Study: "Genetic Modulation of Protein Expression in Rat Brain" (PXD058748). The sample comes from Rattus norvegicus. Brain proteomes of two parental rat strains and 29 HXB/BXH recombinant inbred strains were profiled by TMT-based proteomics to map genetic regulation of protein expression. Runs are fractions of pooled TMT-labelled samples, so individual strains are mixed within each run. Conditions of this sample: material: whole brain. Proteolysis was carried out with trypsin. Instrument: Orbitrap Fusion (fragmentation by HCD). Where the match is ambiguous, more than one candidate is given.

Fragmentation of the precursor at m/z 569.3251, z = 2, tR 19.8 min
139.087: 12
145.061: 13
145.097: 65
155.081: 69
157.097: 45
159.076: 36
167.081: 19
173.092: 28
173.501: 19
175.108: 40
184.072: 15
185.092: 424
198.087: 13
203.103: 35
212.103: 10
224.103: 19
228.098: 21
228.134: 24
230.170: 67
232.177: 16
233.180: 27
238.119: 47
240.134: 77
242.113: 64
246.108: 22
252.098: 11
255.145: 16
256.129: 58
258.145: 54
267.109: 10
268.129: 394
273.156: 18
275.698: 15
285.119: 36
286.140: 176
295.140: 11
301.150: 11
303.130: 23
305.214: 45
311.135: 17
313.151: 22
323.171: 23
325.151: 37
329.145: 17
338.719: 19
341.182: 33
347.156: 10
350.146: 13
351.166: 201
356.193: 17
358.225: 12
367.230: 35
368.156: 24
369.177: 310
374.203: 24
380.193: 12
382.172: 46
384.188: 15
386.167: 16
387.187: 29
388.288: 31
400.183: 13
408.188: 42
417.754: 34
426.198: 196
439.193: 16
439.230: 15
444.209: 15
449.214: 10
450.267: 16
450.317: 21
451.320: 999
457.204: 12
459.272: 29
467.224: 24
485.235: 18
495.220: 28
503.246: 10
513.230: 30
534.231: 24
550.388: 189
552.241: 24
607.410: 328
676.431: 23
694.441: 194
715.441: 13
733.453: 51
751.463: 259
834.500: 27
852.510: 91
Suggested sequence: [+42.0106]-AATTGSGVK[+304.2071] 0.99
Chemical formula: C42[13C]7H85N11[15N]2O17; Calculated mass: 1136.6362 Da; Share of listed intensity explained: 75%
Matched peaks: y1+ = 451.320, y2+ = 550.388, y3+ = 607.410, y4+ = 694.441, y5+ = 751.463, y6+ = 852.510, b2+ = 185.092, b3+ = 286.140, b4+ = 387.187, b5+ = 444.209, y4-H2O+ = 676.431, y4-H2O++ = 338.719, y5-H2O+ = 733.453, y5-H2O++ = 367.230, y6-H2O+ = 834.500, y6-H2O++ = 417.754, b2-H2O+ = 167.081, b3-H2O+ = 268.129, b4-H2O+ = 369.177, b5-H2O+ = 426.198, b6-H2O+ = 513.230, a2+ = 157.097, a3+ = 258.145, int. GS = 145.061, int. AT-CO = 145.097, int. AT-H2O = 155.081, int. TG = 159.076, int. AT = 173.092, int. TT-CO = 175.108, int. TT = 203.103, int. TGS-H2O = 228.098, int. TGS = 246.108, int. GSGV = 301.150, int. TGSG = 303.130, int. TTGS = 347.156, intact tag = 305.214